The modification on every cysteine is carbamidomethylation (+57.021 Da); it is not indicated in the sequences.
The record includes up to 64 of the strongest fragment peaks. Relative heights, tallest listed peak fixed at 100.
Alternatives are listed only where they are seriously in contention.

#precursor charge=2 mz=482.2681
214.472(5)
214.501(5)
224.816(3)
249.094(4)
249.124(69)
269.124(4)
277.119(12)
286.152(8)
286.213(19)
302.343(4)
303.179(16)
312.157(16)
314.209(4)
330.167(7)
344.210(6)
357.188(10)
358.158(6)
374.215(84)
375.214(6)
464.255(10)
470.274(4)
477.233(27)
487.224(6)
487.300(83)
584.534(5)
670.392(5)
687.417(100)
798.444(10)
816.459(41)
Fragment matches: y2 at 303.179 | y3 at 374.215 | y4 at 487.300 | y5 at 687.417 | y5++ at 344.210 | y6 at 816.459 | b2 at 277.119 | b3 at 477.233 | y2-NH3 at 286.152 | y3-NH3 at 357.188 | y4-NH3 at 470.274 | y5-NH3 at 670.392 | y6-H2O at 798.444 | a2 at 249.124 | K(+72.02)I-CO internal at 286.213 | EK(+72.02)-H2O internal at 312.157 | K(+72.02)I internal at 314.209 | EK(+72.02) internal at 330.167
Leading candidate: FEK(+72.02)IAQR
Confidence: leaning, 75%
Alternatives: none of these [doubtful, 25%]

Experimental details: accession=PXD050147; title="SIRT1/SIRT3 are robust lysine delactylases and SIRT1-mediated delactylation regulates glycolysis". The sample is from Homo sapiens. Recorded for this sample: strain: HepG2; material: cells; health: hepatoblastoma; genotype: SIRT1 knockout; extract: lysine lactylation peptide enrichment (pan anti-Kla). The digest was prepared with trypsin. Data were collected with HCD fragmentation on Q Exactive HF.